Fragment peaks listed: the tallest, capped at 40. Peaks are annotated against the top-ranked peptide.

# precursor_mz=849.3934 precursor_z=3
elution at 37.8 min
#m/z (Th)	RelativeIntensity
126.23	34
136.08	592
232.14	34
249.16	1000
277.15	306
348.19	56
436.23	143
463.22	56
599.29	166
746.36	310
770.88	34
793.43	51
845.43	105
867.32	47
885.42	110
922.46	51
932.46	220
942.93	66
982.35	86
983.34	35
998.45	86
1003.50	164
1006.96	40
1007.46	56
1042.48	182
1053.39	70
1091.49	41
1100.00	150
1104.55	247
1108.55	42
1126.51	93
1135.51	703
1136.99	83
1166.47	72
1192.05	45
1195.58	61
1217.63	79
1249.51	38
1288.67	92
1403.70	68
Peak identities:
  232.14 y2 +GR
  436.23 y4 +GF
  599.29 y5 +Y
  746.36 y6 +F
  845.43 y7 +V
  932.46 y8 +S
  1003.50 y9 +A
  1104.55 y10 +T
  1217.63 y11 +L
  1288.67 y12 +A
  1403.70 y13 +D
  770.88 y14++ +H
  885.42 y17++ +GGD
  942.93 y18++ +D
  1006.96 y19++ +Q
  1042.48 y20++ +A
  1100.00 y21++ +D
  1135.51 y22++ +A
  1192.05 y23++ +I
  277.15 b2 +YI
  348.19 b3 +A
  463.22 b4 +D
  998.45 y19-NH3++
  1091.49 y21-NH3++
  1126.51 y22-H2O++
  249.16 a2
  136.08 Imm-Y
  1007.46 y19++ isotope
Putative IDs:
1) YIADAQDGGDHDALTASVFYGFGR, 0.99
Mods: none
Molecular formula: C113H160N30O38
Monoisotopic mass: 2545.1510 Da
Precursor mass error: +2.9 ppm
Bonds covered: 19 of 23
From protein: TonB-dependent receptor plug (Celly_1082, F0REV6)
Species: Cellulophaga lytica
Observed mass: 2545.158 Da
Order not shown by the fragments: G8-D10, G21-F22, G23-R24

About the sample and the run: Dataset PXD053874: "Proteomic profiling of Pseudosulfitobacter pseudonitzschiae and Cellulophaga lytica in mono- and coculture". The study covers Cellulophaga lytica and Pseudosulfitobacter pseudonitzschiae. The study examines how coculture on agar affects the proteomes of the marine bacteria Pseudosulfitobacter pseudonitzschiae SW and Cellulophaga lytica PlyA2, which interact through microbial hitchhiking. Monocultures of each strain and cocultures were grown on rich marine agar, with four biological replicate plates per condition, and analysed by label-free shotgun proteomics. Experimental condition: material: cells from agar colonies; medium: RMAR agar (1.2% agar). Protease: trypsin. Mass spectrometer Orbitrap Exploris 480, fragmentation HCD.